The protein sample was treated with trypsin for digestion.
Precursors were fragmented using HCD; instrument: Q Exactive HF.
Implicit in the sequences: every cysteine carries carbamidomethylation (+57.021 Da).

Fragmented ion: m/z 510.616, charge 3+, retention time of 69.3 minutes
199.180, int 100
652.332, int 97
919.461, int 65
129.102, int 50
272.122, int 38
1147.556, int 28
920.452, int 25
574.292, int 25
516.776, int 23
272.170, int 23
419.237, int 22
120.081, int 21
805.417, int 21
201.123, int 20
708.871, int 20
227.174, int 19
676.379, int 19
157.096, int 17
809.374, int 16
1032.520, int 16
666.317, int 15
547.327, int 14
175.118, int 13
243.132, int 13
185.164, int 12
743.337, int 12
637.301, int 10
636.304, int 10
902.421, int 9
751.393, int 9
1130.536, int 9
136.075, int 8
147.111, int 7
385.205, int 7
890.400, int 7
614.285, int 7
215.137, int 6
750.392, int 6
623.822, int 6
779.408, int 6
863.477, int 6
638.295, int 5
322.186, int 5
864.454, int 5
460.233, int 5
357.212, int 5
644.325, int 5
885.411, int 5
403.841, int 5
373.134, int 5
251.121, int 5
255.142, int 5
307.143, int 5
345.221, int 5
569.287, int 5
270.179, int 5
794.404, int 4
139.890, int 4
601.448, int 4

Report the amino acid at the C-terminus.
That is arginine (R).

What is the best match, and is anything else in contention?
IIGVDINEEKFPR (near certain, 99%)

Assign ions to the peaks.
{"175.118": "y1", "272.170": "y2", "419.237": "y3", "547.327": "y4", "676.379": "y5", "805.417": "y6", "919.461": "y7", "460.233": "y7²⁺", "516.776": "y8²⁺", "574.292": "y9²⁺", "623.822": "y10²⁺", "652.332": "y11²⁺", "708.871": "y12²⁺", "227.174": "b2", "255.142": "y2-NH3", "1130.536": "y9-NH3", "199.180": "a2", "129.102": "internal GV-CO", "157.096": "internal GV", "270.179": "internal IGV", "272.122": "internal GVD", "373.134": "internal NEE", "385.205": "internal IGVD", "120.081": "Imm-F"}

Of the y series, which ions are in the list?
y1, y2, y3, y4, y5, y6, y7, y8, y9, y10, y11 and y12.

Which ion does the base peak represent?
The ion a2 accounts for m/z 199.180: the first 2 residues (II), charge 1+, minus CO.

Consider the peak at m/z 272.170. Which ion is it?
The peak at m/z 272.170 belongs to y2, i.e. the last 2 residues (PR), charge 1+.